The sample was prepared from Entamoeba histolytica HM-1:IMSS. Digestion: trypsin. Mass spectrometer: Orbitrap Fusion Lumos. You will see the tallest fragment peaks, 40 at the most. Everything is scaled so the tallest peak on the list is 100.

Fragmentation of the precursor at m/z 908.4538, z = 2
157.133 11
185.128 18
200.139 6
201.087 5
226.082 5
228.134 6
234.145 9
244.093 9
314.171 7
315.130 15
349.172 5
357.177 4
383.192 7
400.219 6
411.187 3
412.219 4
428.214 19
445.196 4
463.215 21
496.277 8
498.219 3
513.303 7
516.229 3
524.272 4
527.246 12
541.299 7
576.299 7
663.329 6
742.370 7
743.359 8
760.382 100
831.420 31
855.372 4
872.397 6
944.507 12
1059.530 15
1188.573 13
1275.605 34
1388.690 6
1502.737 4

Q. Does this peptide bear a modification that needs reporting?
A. Negative.

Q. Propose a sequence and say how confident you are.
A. IAENLSEDLAPSINDSK
Match confidence: firm, 99%
Other contenders: none close

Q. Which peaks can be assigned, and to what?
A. 760.382 (y7) | 1275.605 (y12) | 831.420 (y8) | 463.215 (y4) | 428.214 (b4) | 185.128 (b2) | 1059.530 (y10) | 315.130 (AEN internal) | 1188.573 (y11) | 527.246 (PSIND internal) | 944.507 (y9) | 157.133 (a2) | 234.145 (y2) | 244.093 (EN internal) | 743.359 (y7-NH3) | 541.299 (b5) | 576.299 (y5) | 742.370 (y7-H2O) | 314.171 (b3) | 513.303 (a5) | 200.139 (NL-CO internal) | 872.397 (b8) | 400.219 (a4) | 228.134 (NL internal) | 1388.690 (y13) | 663.329 (y6) | 349.172 (y3) | 226.082 (EN-H2O internal) | 201.087 (AE internal) | 1502.737 (y14) | 357.177 (ENL internal) | 855.372 (b8-NH3) | 524.272 (b5-NH3) | 445.196 (LSED internal) | 412.219 (PSIN internal) | 411.187 (b4-NH3)

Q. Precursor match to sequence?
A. Theoretical m/z 908.4522; mass error +1.8 ppm.

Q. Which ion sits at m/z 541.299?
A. It is b5 at m/z 541.299: the first 5 residues (IAENL), charge 1+.